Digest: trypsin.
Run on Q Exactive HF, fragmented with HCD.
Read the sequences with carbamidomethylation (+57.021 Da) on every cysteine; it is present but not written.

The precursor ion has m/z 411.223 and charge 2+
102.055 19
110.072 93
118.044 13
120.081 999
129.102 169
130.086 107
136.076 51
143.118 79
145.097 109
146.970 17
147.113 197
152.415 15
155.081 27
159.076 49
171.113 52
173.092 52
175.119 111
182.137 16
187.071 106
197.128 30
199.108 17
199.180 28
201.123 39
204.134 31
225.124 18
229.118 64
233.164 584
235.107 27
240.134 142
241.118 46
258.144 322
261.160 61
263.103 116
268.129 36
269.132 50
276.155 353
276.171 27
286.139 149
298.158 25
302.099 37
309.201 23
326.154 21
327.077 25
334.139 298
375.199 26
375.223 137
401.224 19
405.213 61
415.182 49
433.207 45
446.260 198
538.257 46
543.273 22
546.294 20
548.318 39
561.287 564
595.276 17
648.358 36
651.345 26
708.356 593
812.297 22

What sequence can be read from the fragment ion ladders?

The 2+ precursor at m/z 411.223 corresponds to a neutral mass of 820.431 Da.

The y series is read from the C-terminus and starts from water plus a proton (19.018):
y1 147.113: +128.095 = K
y2 276.155: +129.042 = E
y3 375.223: +99.068 = V
y4 446.260: +71.037 = A
y5 561.287: +115.027 = D
y6 708.356: +147.069 = F
End of the y ladder to MH+: 113.08 = L/I

Reading from the N-terminal end, the b series starts at a proton (1.007):
b2 261.160: +260.153 = possibly F + L/I
b? 546.294: +285.134 = possibly E + R, or V + W
MH+ - H2O - last b ion: 257.13 = possibly A + W, or E + K, or R + T

LFDAVEK matches; calculated mass 820.433 Da. The mass differences alone cannot distinguish L from I.

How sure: very high, 99%
Peaks accounted for:
m/z 120.081: imm F
m/z 708.356: y6
m/z 233.164: a2
m/z 561.287: y5
m/z 276.155: y2
m/z 258.144: y2-H2O
m/z 334.139: internal FDA
m/z 446.260: y4
m/z 147.113: y1
m/z 129.102: y1-H2O
m/z 286.139: internal DAV
m/z 375.223: y3
m/z 263.103: internal FD
m/z 130.086: y1-NH3
m/z 187.071: internal DA
m/z 143.118: internal AV-CO
m/z 229.118: internal VE
m/z 261.160: b2
m/z 171.113: internal AV
m/z 415.182: internal DAVE
m/z 159.076: internal DA-CO
m/z 433.207: internal FDAV
m/z 201.123: internal VE-CO
m/z 235.107: internal FD-CO
m/z 543.273: y5-H2O
m/z 546.294: b5
m/z 102.055: imm E